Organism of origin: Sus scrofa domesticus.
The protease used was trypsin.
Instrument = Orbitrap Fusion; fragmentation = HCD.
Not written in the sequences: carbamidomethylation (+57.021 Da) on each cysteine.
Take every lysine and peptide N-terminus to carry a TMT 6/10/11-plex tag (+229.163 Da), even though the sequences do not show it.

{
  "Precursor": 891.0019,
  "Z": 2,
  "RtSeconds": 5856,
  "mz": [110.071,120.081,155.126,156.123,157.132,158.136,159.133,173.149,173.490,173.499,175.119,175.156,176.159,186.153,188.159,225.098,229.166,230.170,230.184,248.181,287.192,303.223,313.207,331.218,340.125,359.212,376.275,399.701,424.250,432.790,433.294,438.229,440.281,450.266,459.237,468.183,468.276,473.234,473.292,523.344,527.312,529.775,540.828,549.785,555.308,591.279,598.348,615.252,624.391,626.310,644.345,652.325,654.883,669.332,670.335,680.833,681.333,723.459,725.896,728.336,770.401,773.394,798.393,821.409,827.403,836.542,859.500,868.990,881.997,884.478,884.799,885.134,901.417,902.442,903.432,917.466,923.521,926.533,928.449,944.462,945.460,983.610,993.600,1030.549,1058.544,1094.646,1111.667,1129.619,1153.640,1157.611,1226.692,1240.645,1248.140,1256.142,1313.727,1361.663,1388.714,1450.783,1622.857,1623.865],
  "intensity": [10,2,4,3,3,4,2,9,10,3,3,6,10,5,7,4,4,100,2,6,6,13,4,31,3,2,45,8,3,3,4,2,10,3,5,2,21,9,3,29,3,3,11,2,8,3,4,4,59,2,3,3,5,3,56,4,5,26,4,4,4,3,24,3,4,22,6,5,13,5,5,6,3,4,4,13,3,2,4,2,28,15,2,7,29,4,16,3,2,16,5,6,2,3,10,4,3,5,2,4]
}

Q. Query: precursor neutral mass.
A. Take the m/z, subtract 1.00728, multiply what remains by 2, and you get 1779.989 Da.

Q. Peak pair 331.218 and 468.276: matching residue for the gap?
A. Observed difference: 137.058. Matching residue: histidine (H). Residue mass: 137.059.

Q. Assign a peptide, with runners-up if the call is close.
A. THSDQFLVTFK (very high)

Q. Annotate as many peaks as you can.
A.
230.170 intact tag
624.391 y3
670.335 b4
376.275 y1
331.218 b1
1058.544 b7
523.344 y2
945.460 b6
723.459 y4
798.393 b5
836.542 y5
468.276 b2
1157.611 b8
1111.667 y7
983.610 y6
881.997 prec-H2O 2+
917.466 a6
303.223 a1
440.281 a2
110.071 immonium H
1313.727 y9
473.234 b6 2+
555.308 b3
399.701 b5 2+
1030.549 a7
1240.645 b9-H2O
1226.692 y8
1450.783 y10
770.401 a5
1094.646 y7-NH3
225.098 internal-HS
725.896 y10 2+
652.325 b4-H2O
529.775 b7 2+
340.125 internal-HSD
450.266 b2-H2O
1129.619 a8
527.312 a3
1388.714 b10-NH3
120.081 immonium F
468.183 internal-HSDQ

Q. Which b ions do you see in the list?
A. b1, b2, b3, b4, b5, b6, b7 and b8.

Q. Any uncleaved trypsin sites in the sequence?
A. None present.

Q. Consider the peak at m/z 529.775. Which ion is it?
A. It is b7 2+ at m/z 529.775: the first 7 residues (THSDQFL), charge 2+.

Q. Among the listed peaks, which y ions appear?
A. y1, y2, y3, y4, y5, y6, y7, y8, y9 and y10.